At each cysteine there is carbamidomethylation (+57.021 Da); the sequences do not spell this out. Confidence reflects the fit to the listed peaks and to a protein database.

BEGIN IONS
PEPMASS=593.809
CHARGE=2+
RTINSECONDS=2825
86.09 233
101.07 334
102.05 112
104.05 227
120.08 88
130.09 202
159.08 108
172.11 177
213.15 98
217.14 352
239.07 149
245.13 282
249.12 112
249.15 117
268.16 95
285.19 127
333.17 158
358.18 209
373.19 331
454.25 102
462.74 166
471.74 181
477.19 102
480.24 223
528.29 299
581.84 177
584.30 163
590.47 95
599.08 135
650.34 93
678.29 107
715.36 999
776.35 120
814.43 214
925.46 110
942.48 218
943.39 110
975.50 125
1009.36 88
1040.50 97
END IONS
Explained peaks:
y6: 715.36
y7 +V: 814.43
y8 +Q: 942.48
y8^2: 471.74
y9^2 +L: 528.29
b2 +ML: 245.13
b3 +Q: 373.19
b9: 1040.50
y1-NH3: 130.09
y8-NH3: 925.46
y8-H2O^2: 462.74
b4-H2O: 454.25
a2: 217.14
imm. L/I: 86.09
imm. Q: 101.07
imm. M: 104.05
Suggested sequence: MLQVPQDDIK [very strong]
Molecular formula: C51H87N13O17S
Cleavages seen: 5 of 9
From protein: Outer envelope pore protein 37 (L484_020346, W9RFB9)
Protein positions: 310-319
Precursor neutral mass: 1185.603 Da
Cleavage: one end was not made by the enzyme

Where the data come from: The sample under study is from Morus alba. Experimental condition: material: suspension culture cells; extract: total protein, phenol extraction, tryptic digest. Digestion protease: trypsin. Acquired on 6550 iFunnel Q-TOF LC/MS with CID.